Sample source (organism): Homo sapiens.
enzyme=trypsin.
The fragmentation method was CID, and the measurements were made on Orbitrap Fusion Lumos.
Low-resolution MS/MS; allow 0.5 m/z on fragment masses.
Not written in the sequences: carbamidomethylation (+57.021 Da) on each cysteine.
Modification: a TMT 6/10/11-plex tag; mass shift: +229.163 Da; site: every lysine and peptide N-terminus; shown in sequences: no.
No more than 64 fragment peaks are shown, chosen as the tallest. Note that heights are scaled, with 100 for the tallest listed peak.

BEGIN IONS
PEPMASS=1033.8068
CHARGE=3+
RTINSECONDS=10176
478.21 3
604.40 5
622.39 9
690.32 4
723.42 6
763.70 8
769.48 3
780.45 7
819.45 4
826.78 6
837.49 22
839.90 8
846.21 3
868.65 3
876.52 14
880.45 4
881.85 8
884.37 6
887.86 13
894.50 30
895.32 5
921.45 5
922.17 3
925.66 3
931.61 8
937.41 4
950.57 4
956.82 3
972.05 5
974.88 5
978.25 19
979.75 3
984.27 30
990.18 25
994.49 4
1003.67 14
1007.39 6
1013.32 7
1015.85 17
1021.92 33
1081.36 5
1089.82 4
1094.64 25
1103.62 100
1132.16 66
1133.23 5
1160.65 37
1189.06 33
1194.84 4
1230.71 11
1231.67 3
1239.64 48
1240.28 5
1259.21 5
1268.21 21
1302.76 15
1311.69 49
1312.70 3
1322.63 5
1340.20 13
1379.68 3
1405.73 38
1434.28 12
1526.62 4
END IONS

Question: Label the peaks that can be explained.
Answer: y5 at 478.21; y7 at 622.39; y9 at 780.45; y10 at 837.49; y11 at 894.50; y13 at 1094.64; b6 at 921.45; b9 at 1322.63; b10 at 1379.68; b11 at 1526.62; b15++ at 1003.67; b17++ at 1103.62; b18++ at 1132.16; b19++ at 1160.65; b20++ at 1189.06; b21++ at 1239.64; b22++ at 1268.21; b23++ at 1311.69; b24++ at 1340.20; b25++ at 1405.73; b26++ at 1434.28; y7-H2O at 604.40; y10-H2O at 819.45; y11-H2O at 876.52; b21-H2O++ at 1230.71; b23-H2O++ at 1302.76; y11 isotope at 895.32

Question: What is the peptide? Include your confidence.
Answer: EAESCDCLQGFQLTHSLGGGTGSGMGTL
Assignment confidence: confident